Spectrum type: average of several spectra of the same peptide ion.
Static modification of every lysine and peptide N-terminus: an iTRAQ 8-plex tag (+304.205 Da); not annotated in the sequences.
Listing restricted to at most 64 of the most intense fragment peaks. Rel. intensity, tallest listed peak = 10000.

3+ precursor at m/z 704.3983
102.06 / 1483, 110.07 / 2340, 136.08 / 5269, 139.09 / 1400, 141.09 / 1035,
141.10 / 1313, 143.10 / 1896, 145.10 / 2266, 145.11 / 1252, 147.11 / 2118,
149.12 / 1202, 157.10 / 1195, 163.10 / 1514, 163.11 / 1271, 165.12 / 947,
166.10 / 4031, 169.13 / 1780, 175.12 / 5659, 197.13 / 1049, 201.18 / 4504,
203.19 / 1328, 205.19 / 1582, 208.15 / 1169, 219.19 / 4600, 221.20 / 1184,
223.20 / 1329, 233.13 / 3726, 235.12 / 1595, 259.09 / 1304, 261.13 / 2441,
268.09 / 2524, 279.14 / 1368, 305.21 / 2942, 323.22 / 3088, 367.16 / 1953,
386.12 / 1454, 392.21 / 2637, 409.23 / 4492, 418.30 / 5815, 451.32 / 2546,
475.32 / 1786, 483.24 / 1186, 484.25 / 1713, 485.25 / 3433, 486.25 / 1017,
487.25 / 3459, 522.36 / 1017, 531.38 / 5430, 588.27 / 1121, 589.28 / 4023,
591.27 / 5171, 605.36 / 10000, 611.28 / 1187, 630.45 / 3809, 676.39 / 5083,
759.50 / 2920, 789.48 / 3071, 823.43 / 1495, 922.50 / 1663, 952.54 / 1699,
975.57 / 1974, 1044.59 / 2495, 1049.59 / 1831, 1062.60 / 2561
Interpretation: LLVETDSPYLAPVPHR 0.99
Formula: C90[13C]7H155N24[15N]O27
Calculated mass: 2110.1729 Da
Species: Escherichia coli
Marked peaks: y5 = 605.36 | b1 = 418.30 | y1 = 175.12 | b2 = 531.38 | imm. Y = 136.08 | y6 = 676.39 | y3 = 409.23 | b3 = 630.45 | PY-CO internal = 233.13 | y7 = 789.48 | cleaved tag = 305.21 | b4 = 759.50 | y3-NH3 = 392.21 | b7 = 1062.60 | b7-H2O = 1044.59 | PY internal = 261.13 | imm. H = 110.07 | b6 = 975.57 | y9 = 1049.59 | PV-CO internal = 169.13 | y8 = 952.54 | PH internal = 235.12 | imm. E = 102.06 | PV internal = 197.13

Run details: The sample under study is from Escherichia coli. Fragmentation was carried out by HCD.